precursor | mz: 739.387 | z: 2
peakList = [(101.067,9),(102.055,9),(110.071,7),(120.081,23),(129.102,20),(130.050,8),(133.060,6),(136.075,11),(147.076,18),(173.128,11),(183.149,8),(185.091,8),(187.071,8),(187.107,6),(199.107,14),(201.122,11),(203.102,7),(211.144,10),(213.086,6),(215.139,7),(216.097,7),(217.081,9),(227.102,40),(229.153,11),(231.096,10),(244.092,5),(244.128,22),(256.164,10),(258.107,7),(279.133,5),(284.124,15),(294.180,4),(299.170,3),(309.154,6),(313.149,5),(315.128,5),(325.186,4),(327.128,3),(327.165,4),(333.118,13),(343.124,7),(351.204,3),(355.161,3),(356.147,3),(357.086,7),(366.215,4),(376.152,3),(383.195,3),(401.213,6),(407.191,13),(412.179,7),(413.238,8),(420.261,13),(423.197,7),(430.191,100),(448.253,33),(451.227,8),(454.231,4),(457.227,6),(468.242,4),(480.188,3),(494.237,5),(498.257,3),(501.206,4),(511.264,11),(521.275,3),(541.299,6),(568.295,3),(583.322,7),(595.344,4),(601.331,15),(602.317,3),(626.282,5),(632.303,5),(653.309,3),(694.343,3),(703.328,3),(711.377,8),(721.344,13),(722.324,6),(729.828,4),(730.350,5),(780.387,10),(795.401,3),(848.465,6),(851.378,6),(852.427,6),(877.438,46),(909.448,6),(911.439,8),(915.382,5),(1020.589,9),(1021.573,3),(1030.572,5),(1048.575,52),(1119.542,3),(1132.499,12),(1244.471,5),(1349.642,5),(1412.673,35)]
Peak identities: {"y1": 147.08, "y4": 430.19, "y8": 780.39, "y9": 877.44, "b2": 201.12, "b7": 601.33, "b12": 1048.58, "y1-NH3": 130.05, "y2-NH3": 187.07, "y3-H2O": 315.13, "y4-H2O": 412.18, "b7-H2O": 583.32, "b12-H2O": 1030.57, "a2": 173.13, "internal GSA": 216.10, "internal PEG": 284.12, "internal PVP": 294.18, "internal GSAP": 313.15, "internal PGPV": 351.20, "internal PPGPV": 448.25, "E immonium": 102.06}
Possible peptides: {"SLGKGSAPPGPVPEGQ": 0.90}
PTMs: none
Molecular formula: C64H104N18O22
Bond coverage: 5 of 15
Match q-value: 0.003
From protein: Glutathione S-transferase omega-1 (Gsto1, O09131)
Observed mass: 1476.759 Da

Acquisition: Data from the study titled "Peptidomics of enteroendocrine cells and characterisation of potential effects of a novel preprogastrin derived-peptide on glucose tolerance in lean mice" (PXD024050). Sample species: Mus musculus. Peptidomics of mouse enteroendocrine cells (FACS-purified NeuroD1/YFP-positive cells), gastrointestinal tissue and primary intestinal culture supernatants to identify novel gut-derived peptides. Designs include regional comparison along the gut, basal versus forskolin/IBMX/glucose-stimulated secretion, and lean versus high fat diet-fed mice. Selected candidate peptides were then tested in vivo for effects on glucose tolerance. Protease digestion: not performed. Acquisition was done on Q Exactive.